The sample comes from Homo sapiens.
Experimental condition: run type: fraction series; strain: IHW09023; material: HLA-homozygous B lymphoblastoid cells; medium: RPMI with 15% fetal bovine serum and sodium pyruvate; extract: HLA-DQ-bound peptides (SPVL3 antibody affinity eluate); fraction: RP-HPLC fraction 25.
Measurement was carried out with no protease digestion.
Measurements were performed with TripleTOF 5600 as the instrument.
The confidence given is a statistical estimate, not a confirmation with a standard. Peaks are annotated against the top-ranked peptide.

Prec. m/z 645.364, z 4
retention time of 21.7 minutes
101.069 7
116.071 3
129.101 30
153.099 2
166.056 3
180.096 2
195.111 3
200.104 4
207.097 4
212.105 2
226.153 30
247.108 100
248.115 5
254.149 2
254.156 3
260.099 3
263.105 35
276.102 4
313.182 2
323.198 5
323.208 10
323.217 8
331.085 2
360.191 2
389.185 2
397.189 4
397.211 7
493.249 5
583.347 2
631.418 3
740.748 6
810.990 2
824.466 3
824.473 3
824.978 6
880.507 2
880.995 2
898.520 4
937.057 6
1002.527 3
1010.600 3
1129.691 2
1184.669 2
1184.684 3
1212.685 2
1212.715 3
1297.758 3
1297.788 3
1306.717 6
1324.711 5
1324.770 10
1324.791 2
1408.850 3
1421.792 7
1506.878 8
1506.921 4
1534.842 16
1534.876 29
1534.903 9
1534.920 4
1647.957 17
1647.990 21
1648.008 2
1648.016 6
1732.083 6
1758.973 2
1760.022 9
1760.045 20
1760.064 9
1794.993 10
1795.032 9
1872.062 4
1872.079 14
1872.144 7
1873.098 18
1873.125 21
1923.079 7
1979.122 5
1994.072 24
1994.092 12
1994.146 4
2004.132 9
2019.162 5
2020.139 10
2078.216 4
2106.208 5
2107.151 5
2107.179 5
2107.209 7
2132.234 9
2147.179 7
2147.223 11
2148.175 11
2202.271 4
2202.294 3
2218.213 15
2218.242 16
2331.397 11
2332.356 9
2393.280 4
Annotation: 247.108 = y2, 360.191 = y3, 226.153 = b2, 323.208 = b3, 1760.022 = b16, 880.507 = b16^2, 1873.098 = b17, 937.057 = b17^2, 2020.139 = b18, 1010.600 = b18^2, 2148.175 = b19, 2332.356 = b21, 153.099 = b3-18^2, 2202.271 = b20-17, 313.182 = internal QAL, 389.185 = internal LM(ox)Q, 101.069 = imm(Q), 248.115 = y2 M+1, 880.995 = b16^2 M+1
Shortlist: {"PKPPKPVSKMRMATPLLM(ox)QALPM": "65%", "PKPPKPVSKMRMATPLLMQALPM(ox)": "25%"}
Protein match: HLA class II histocompatibility antigen gamma chain (CD74, P04233); Residues: 98-120; Organism: Homo sapiens; Observed mass: 2577.427 Da